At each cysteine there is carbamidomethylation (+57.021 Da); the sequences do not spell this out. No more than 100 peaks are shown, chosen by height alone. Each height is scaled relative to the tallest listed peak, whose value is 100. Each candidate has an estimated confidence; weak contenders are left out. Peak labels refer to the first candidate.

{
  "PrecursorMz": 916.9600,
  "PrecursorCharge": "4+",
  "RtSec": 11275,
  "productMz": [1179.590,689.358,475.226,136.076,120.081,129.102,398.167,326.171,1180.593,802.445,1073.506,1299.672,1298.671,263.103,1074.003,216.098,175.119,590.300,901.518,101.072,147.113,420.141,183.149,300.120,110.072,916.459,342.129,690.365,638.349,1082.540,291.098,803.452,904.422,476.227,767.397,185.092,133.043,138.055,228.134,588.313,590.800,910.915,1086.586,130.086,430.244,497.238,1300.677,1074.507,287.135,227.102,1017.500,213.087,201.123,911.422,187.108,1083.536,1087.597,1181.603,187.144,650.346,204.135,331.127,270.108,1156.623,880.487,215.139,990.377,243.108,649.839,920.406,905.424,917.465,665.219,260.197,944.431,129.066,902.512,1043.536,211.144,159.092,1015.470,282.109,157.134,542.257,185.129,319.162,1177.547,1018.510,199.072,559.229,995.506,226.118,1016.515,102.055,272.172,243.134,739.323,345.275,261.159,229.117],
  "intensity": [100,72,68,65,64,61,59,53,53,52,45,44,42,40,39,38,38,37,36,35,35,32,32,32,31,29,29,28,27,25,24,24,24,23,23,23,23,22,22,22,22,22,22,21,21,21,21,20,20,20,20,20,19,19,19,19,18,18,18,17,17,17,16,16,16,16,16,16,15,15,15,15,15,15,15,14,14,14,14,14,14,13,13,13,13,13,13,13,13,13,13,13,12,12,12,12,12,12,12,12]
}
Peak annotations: 147.113 (y1+ +K); 260.197 (y2+ +I); 638.349 (y6+); 767.397 (y7+ +E); 880.487 (y8+ +L); 995.506 (y9+ +D); 1082.540 (y10+ +S); 1179.590 (y11+ +P); 590.300 (y11++); 216.098 (b2+ +NT); 331.127 (b3+ +D); 1043.536 (b9+); 1156.623 (b10+ +I); 910.915 (b15++); 1073.506 (b18++ +PLD); 129.102 (y1-H2O+); 130.086 (y1-NH3+); 199.072 (b2-NH3+); 282.109 (PSD-H2O internal); 300.120 (PSD internal); 326.171 (PLD internal); 342.129 (PED internal); 101.072 (Q immonium); 102.055 (E immonium); 133.043 (C(cam) immonium); 136.076 (Y immonium); 590.800 (y11++ isotope); 911.422 (b15++ isotope); 1074.003 (b18++ isotope); 1074.507 (b18++ 2nd isotope); 1083.536 (y10+ isotope); 1180.593 (y11+ isotope); 1181.603 (y11+ 2nd isotope)
Top hit: NTDLDLDKKIPEDYCPLDVQIPSDLEGSAYIK
Confidence in the match: high
Mods: only the fixed ones; Molecular formula: C161H254N38O57S; Mass error: +6.6 ppm; Protein's organism: Homo sapiens; Neutral mass: 3663.811 Da; Residues the ladder does not order: N1-T2, L4-K9, P11-C15, P16-D18, V19-I21, G27-Y30

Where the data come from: Taxon: Homo sapiens. The peptides come from proteins digested with trypsin. The peptide ions were fragmented by HCD.